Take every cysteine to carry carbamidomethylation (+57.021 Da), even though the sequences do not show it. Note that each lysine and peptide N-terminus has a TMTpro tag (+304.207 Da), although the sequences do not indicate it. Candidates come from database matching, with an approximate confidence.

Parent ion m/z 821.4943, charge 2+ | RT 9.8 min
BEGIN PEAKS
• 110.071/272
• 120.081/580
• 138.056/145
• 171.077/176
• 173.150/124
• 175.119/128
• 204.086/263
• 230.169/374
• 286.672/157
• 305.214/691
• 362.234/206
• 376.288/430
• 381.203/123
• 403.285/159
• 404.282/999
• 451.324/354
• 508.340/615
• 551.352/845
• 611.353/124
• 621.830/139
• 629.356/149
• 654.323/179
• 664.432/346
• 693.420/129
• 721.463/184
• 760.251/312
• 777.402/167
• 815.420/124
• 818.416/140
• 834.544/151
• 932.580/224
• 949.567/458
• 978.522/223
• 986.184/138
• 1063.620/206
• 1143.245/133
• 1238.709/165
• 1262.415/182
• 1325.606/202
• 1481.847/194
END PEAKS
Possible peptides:
#1 VFLGLDNAGK 99%
Precursor mass error: -0.4 ppm
Explained intensity: 58%
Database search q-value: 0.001
Residues the ladder does not order: none
Assignments: 120.081: imm(F), 305.214: whole tag, 376.288: a(1), 404.282: b(1), 451.324: y(1), 508.340: y(2), 551.352: b(2), 611.353: y(9)-NH3++, 664.432: b(3), 693.420: y(4), 721.463: b(4), 834.544: b(5), 949.567: b(6), 1063.620: b(7), 1238.709: y(9)

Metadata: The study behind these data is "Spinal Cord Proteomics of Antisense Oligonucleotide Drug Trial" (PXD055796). Biological source: Homo sapiens. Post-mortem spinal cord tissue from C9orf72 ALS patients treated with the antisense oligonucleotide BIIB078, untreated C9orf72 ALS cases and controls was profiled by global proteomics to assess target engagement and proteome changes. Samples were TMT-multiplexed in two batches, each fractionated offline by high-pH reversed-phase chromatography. The sample: run type: fraction series; material: spinal cord tissue; extract: high-pH reversed-phase peptide fraction; fraction: 24. The protein sample was treated with trypsin for digestion. Mass spectrometer Orbitrap Astral, fragmentation HCD.